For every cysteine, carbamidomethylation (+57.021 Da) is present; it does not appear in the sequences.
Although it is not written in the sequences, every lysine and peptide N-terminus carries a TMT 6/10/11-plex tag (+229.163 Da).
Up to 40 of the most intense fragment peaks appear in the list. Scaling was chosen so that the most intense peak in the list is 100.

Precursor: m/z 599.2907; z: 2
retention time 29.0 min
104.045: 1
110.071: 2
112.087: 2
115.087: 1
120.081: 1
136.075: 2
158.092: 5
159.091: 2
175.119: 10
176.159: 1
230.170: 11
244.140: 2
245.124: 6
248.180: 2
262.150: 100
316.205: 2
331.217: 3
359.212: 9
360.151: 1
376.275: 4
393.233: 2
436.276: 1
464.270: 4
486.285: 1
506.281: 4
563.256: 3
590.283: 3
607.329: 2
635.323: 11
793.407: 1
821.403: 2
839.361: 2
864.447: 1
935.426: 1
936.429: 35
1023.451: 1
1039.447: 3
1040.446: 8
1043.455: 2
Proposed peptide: EFEWDSR
Assignment confidence: almost certain
Monoisotopic mass: 1196.5665 Da
Error: +0.3 ppm
Explained intensity: 85%
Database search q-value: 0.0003
Protein's organism: Oceanidesulfovibrio marinus
Residues the ladder does not order: none
Peak assignments:
- R-NH3 immonium, 112.09
- F immonium, 120.08
- y1-NH3, 158.09
- W immonium, 159.09
- y1, 175.12
- whole tag, 230.17
- y2-H2O, 244.14
- y2-NH3, 245.12
- y2, 262.15
- a1, 331.22
- b1, 359.21
- y3-NH3, 360.15
- b2, 506.28
- y4, 563.26
- precursor-H2O++, 590.28
- a3, 607.33
- b3, 635.32
- a4, 793.41
- b4, 821.40
- y6, 839.36
- b5, 936.43
- b6, 1023.45

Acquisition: Derived from Oceanidesulfovibrio marinus. Peptides were produced with trypsin as the protease. Instrument used: Q Exactive Plus. Fragmentation used: HCD.